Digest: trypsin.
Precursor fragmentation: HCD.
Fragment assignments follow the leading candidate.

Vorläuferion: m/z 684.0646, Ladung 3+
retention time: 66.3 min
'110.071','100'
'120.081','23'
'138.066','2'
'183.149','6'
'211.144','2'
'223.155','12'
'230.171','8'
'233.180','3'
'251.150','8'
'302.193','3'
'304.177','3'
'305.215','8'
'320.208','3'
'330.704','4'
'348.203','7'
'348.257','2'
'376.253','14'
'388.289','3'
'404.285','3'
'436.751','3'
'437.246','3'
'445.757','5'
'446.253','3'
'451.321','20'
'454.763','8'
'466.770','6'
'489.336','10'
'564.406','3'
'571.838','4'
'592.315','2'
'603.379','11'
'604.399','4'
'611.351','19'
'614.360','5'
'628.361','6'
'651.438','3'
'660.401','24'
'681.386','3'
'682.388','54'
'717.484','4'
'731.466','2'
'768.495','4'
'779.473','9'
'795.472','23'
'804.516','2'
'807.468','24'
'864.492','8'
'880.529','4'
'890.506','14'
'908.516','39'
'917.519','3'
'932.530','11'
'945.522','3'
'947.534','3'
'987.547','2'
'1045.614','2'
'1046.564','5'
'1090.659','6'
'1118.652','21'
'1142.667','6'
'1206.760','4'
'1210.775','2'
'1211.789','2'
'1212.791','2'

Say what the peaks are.
| m/z | ion |
|---|---|
| 451.321 | y1+ +K[TMTpro] |
| 611.351 | y2+ +C[Carbamidomethyl] |
| 682.388 | y3+ +A |
| 795.472 | y4+ +I |
| 932.530 | y5+ +H |
| 466.770 | y5++ |
| 1045.614 | y6+ +L |
| 1142.667 | y7+ +P |
| 571.838 | y7++ |
| 376.253 | b1+ +[TMTpro]-A |
| 489.336 | b2+ +L |
| 603.379 | b3+ +N |
| 660.401 | b4+ +G |
| 807.468 | b5+ +F |
| 908.516 | b6+ +T |
| 1118.652 | b8+ +PL |
| 628.361 | b9++ +H |
| 890.506 | b6-H2O+ |
| 348.257 | a1+ |
| 779.473 | a5+ |
| 1090.659 | a8+ |
| 183.149 | internal PL-CO |
| 211.144 | internal PL |
| 223.155 | internal LH-CO |
| 251.150 | internal LH |
| 348.203 | internal PLH |
| 110.071 | Imm-H |
| 120.081 | Imm-F |
| 305.215 | whole tag |

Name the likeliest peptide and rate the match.
[TMTpro]-ALNGFTPLHIAC[Carbamidomethyl]K[TMTpro], 99%